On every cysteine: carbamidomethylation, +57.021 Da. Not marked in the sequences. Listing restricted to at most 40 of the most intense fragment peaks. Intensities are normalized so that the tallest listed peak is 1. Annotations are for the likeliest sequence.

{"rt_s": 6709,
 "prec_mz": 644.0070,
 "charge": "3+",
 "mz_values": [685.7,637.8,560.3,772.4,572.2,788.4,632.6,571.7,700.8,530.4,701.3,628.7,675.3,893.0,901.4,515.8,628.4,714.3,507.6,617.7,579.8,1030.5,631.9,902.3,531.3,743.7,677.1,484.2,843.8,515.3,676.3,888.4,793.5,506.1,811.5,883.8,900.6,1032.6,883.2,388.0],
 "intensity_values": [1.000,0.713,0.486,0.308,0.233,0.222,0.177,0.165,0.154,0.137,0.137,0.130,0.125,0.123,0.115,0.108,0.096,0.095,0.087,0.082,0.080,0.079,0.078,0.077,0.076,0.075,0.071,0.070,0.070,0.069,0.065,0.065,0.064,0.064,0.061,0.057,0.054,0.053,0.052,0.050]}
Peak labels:
515.3 b8^2
530.4 b4
560.3 y4
572.2 b9^2
579.8 y9^2
628.7 b10^2
637.8 parent-18^3
675.3 y5
676.3 y5 iso1
685.7 b11^2
700.8 y11^2
772.4 b6
788.4 y6
900.6 b7
901.4 y7
902.3 y7 iso1
1030.5 y8
Sequence: RFPELEKELLDSYYK - 0.99
Chemical formula: C90H136N20O27
Theoretical neutral mass: 1928.9884 Da
Error: +5.6 ppm
Explained intensity: 67%
Backbone bonds with an ion: 7 of 14
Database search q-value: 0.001
Neutral mass: 1928.999 Da
Order not shown by the fragments: R1-E4, L5-E6, S12-K15

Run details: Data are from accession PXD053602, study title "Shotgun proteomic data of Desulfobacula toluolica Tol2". In terms of species, the sample is from Desulfobacula toluolica Tol2. Enzymatic digestion was performed using trypsin. These spectra were measured on Bruker Daltonics amaZon series. Fragment m/z values are accurate only to about 0.5.